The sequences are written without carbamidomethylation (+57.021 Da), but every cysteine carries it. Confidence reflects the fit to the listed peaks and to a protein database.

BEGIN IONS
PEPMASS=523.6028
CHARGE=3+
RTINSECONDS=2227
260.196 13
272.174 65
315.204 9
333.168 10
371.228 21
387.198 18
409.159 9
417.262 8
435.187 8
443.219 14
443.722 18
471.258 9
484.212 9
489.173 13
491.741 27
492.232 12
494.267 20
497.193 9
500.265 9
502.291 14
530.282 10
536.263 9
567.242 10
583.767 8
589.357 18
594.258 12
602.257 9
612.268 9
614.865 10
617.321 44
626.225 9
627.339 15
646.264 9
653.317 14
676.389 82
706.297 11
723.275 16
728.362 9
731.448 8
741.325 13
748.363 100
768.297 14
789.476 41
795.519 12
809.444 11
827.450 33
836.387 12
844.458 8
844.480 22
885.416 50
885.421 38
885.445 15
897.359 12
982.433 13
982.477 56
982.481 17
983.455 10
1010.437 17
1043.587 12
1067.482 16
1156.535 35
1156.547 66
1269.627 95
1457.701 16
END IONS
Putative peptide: IWLSSPHMGGNELK
Confidence in the match: almost certain, 99%
Calculated mass: 1567.7817 Da | Mass error: +3.1 ppm | Cleavages seen: 8 of 13 | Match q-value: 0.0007 | Measured neutral mass: 1567.787 Da | Order not shown by the fragments: G9-E12, L13-K14
Annotated peaks:
| m/z | ion |
|---|---|
| 748.363 | y7 |
| 1269.627 | y12 |
| 1156.547 | y11 |
| 272.174 | a2 |
| 982.477 | y9 |
| 617.321 | y6 |
| 885.421 | y8 |
| 491.741 | y9(2+) |
| 371.228 | y3-18 |
| 443.219 | y8(2+) |
| 260.196 | y2 |
| 728.362 | y13(2+) |

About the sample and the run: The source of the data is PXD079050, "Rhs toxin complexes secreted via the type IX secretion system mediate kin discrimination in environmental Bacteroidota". Sampled organism(s): Chryseobacterium nematophagum. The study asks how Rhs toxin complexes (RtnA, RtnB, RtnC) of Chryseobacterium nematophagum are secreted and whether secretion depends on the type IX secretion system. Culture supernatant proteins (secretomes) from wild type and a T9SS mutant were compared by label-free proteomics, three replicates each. Conditions of this sample: material: culture supernatant (secreted proteins); time: overnight culture; extract: TCA precipitation. Protease: trypsin. The instrument in this experiment was timsTOF HT.